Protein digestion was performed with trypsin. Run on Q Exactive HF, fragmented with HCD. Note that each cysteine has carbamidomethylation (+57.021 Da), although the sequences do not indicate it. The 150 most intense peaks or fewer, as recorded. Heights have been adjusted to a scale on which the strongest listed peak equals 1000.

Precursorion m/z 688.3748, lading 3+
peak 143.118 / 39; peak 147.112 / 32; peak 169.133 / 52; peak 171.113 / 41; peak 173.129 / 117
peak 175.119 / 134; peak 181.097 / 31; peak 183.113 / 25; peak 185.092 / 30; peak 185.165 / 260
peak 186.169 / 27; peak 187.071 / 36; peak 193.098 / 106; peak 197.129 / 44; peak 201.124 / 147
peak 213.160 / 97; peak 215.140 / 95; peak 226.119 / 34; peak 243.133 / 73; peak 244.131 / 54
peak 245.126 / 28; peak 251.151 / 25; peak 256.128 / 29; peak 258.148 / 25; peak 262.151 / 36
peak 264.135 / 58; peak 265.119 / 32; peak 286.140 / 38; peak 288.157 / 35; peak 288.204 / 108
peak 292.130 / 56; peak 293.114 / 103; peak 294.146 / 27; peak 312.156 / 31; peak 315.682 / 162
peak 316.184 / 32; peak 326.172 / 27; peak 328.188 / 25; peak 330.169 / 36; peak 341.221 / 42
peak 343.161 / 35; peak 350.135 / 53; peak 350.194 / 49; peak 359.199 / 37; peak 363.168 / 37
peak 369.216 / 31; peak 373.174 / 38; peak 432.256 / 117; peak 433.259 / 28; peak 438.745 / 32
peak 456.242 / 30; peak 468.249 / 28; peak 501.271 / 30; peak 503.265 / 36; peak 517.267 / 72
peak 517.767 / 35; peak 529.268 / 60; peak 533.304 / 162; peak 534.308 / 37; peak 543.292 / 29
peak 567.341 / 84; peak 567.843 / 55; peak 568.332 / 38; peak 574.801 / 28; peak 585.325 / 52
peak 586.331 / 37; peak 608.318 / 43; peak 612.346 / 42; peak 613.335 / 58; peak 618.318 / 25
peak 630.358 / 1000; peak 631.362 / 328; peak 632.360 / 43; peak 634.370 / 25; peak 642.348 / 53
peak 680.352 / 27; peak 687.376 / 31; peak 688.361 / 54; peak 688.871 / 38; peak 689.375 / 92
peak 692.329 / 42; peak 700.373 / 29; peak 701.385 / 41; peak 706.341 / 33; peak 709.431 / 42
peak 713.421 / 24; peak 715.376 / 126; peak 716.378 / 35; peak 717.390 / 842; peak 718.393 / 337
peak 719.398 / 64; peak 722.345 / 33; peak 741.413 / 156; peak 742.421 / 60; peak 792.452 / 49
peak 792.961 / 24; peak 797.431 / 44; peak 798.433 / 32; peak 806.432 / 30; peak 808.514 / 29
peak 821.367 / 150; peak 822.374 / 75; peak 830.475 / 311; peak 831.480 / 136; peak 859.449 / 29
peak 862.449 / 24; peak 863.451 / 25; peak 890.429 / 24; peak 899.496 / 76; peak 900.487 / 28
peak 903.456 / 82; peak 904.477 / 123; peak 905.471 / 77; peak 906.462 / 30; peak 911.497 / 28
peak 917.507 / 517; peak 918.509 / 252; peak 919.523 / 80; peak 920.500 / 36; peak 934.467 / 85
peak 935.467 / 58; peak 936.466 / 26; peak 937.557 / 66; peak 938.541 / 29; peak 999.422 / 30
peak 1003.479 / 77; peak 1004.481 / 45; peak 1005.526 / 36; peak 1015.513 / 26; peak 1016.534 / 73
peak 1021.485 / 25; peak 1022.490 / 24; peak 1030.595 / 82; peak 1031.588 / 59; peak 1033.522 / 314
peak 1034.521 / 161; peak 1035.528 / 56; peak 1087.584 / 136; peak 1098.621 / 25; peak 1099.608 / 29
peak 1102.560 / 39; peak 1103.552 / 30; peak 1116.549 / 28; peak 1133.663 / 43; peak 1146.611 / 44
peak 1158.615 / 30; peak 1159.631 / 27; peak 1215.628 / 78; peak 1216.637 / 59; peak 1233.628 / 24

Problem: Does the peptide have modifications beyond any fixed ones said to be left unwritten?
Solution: Nope.

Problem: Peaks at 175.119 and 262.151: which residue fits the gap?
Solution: The gap amounts to 87.032; the matching residue is serine (S) at residue mass 87.032.

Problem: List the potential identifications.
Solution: VIDKEGVYEISLSPTGISR
Confidence in the match: high, 99%

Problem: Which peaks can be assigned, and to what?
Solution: {"175.119": "y1 +R", "262.151": "y2 +S", "432.256": "y4 +GI", "533.304": "y5 +T", "630.358": "y6 +P", "315.682": "y6++", "717.390": "y7 +S", "359.199": "y7++", "830.475": "y8 +L", "917.507": "y9 +S", "1030.595": "y10 +I", "213.160": "b2 +VI", "328.188": "b3 +D", "585.325": "b5 +KE", "642.348": "b6 +G", "741.413": "b7 +V", "904.477": "b8 +Y", "1033.522": "b9 +E", "517.267": "b9++", "1146.611": "b10 +I", "1233.628": "b11 +S", "245.126": "y2-NH3", "258.148": "y5-H2O++", "612.346": "y6-H2O", "613.335": "y6-NH3", "350.194": "y7-H2O++", "899.496": "y9-H2O", "900.487": "y9-NH3", "1015.513": "b9-H2O", "1215.628": "b11-H2O", "608.318": "b11-H2O++", "185.165": "a2", "713.421": "a7", "1005.526": "a9", "143.118": "int(GI-CO)", "171.113": "int(GI)", "173.129": "int(IS-CO)", "183.113": "int(IS-H2O)", "185.092": "int(SP)", "187.071": "int(EG)", "201.124": "int(IS)", "215.140": "int(EI-CO)", "243.133": "int(EI)", "244.131": "int(DK)", "256.128": "int(PTG)", "265.119": "int(YE-CO)", "286.140": "int(EGV)", "288.157": "int(SLS)", "293.114": "int(YE)", "312.156": "int(EIS-H2O)", "330.169": "int(EIS)", "343.161": "int(SPTG)", "369.216": "int(PTGI)", "373.174": "int(DKE)", "186.169": "a2 M+1", "316.184": "y6++ M+1", "433.259": "y4 M+1", "517.767": "b9++ M+1", "534.308": "y5 M+1", "586.331": "b5 M+1", "631.362": "y6 M+1", "632.360": "y6 M+2", "718.393": "y7 M+1", "719.398": "y7 M+2", "742.421": "b7 M+1", "831.480": "y8 M+1", "918.509": "y9 M+1", "1034.521": "b9 M+1", "1035.528": "b9 M+2", "1216.637": "b11-H2O M+1"}

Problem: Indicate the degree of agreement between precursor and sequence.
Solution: Against the calculated m/z of 688.3722, the error is +3.8 ppm.

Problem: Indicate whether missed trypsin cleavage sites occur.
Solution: Yes: after K4 (1 in all).

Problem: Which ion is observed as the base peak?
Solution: At m/z 630.358: y6, corresponding to the last 6 residues (PTGISR), charge 1+.

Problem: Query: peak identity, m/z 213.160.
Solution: m/z 213.160 corresponds to b2, i.e. the first 2 residues (VI), charge 1+.